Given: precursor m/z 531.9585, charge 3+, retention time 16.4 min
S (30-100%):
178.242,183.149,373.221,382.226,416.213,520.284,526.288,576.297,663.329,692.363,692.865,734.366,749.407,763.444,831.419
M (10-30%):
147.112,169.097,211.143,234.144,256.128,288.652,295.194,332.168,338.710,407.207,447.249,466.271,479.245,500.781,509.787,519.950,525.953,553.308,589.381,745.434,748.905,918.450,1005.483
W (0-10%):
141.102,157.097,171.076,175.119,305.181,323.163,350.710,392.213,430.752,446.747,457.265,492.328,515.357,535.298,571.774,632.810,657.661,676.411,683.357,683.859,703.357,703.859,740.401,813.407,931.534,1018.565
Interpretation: PLKLHSSPASPSSASK [high]
Mods: none
Formula: C69H116N20O23
Explained intensity: 80%
Bond coverage: 14 of 15
Protein's organism: Homo sapiens
Termini: one end was not made by the enzyme
Order taken from the database: K3-L4
Labelled peaks: 141.102 = int PA-CO, 147.112 = y1, 169.097 = int PA, 183.149 = a2, 211.143 = b2, 234.144 = y2, 256.128 = int SPA, 288.652 = y6++, 295.194 = b5++, 305.181 = y3, 323.163 = y7-H2O++, 332.168 = y7++, 338.710 = b6++, 373.221 = b7-H2O++, 382.226 = b7++, 392.213 = y4, 407.207 = y9-H2O++, 416.213 = y9++, 430.752 = b8++, 457.265 = b9-H2O++, 466.271 = b9++, 479.245 = y5, 492.328 = int LKLH, 500.781 = b10-H2O++, 509.787 = b10++, 525.953 = precursor-H2O+++, 571.774 = y12++, 576.297 = y6, 589.381 = b5, 663.329 = y7, 676.411 = b6, 683.357 = y14-H2O++, 683.859 = y14-H2O++ 13C, 692.363 = y14++, 692.865 = y14++ 13C, 734.366 = y8, 745.434 = b7-H2O, 748.905 = y15++, 749.407 = y15++ 13C, 763.444 = b7, 813.407 = y9-H2O, 831.419 = y9, 918.450 = y10, 931.534 = b9, 1005.483 = y11, 1018.565 = b10

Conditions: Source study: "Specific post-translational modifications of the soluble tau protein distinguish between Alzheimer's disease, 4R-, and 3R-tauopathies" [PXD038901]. Sample organism: Homo sapiens. Sample conditions: material: post mortem brain cortex. The digest was prepared with trypsin. How were the spectra acquired? On Orbitrap Fusion Lumos, using HCD.